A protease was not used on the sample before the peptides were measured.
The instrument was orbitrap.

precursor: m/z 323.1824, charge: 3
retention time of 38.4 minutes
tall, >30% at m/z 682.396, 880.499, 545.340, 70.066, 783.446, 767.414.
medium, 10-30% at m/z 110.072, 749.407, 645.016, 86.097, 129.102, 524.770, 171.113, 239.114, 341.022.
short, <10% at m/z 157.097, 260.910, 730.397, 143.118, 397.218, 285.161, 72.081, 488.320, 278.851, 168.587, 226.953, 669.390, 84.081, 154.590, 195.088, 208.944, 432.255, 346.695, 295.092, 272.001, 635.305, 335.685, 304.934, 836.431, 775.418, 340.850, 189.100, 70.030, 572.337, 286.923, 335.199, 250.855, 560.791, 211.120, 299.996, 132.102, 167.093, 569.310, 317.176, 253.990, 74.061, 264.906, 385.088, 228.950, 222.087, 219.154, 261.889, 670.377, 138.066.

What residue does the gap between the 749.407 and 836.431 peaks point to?
Gap of 87.024 observed, consistent with residue mass 87.032 for serine (S).

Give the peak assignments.
y1 at 132.102, y4 at 488.320, y5 at 545.340, y6 at 682.396, y7 at 783.446, y8 at 880.499, b7 at 749.407, b8 at 836.431, a2 at 157.097, precursor-H2O^3 at 317.176, GL-CO internal at 143.118, HG-CO internal at 167.093, GL internal at 171.113, HG internal at 195.088, TH-CO internal at 211.120, TH internal at 239.114, imm. P at 70.066, imm. T at 74.061, imm. L/I at 86.097, imm. H at 110.072

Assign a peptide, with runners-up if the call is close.
* SPTHGLRSL - high

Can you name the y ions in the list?
y1, y4, y5, y6, y7 and y8.

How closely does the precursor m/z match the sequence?
The m/z calculates to 323.1822, so the error is +0.7 ppm.